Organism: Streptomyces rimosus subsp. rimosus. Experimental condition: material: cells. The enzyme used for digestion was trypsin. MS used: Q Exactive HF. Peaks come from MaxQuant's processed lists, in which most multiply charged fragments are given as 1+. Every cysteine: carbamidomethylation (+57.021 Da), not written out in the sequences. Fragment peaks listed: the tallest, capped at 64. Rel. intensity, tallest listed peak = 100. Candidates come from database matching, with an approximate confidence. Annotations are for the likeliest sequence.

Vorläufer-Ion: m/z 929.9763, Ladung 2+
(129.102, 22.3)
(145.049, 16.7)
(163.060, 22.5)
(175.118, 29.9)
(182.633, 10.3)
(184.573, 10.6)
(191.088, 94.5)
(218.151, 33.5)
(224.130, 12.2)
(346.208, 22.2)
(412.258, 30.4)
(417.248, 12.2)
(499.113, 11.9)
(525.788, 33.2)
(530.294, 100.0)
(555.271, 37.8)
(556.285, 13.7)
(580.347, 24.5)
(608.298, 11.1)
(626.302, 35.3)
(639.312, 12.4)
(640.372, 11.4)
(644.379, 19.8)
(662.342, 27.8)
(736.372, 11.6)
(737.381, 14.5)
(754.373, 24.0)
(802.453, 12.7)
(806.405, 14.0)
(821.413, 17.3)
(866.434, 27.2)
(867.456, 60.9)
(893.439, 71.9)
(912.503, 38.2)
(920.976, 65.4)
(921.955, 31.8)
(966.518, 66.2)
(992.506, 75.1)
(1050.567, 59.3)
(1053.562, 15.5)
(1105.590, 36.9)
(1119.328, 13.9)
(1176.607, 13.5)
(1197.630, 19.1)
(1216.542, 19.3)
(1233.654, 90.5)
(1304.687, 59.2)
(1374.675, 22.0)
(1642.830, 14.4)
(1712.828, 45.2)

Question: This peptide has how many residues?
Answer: Peptide length = 20 residues.

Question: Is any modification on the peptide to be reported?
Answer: Negative.

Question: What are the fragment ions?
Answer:
218.151: y2
346.208: y3
417.248: y4
662.342: y7
806.405: y9
893.439: y10
992.506: y11
1105.590: y12
1176.607: y13
1233.654: y14
1304.687: y15
555.271: b5
626.302: b6
754.373: b8
867.456: b9
966.518: b10
1053.562: b11
1197.630: b13
821.413: b18 2+
1712.828: b19
129.102: y1-H2O
608.298: b6-H2O
736.372: b8-H2O
920.976: precursor-H2O 2+

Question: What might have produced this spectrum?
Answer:
1. KTMGHAGAIVSGSSGTAQAK [0.99]

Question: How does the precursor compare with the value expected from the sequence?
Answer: Calculation gives m/z 929.9756, hence an error of +0.7 ppm.

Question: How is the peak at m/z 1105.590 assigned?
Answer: m/z 1105.590 is due to y12, that is, the last 12 residues (IVSGSSGTAQAK), charge 1+.

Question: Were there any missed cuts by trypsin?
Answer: The sequence shows 1: after K1.

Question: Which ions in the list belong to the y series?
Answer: y2, y3, y4, y7, y9, y10, y11, y12, y13, y14 and y15.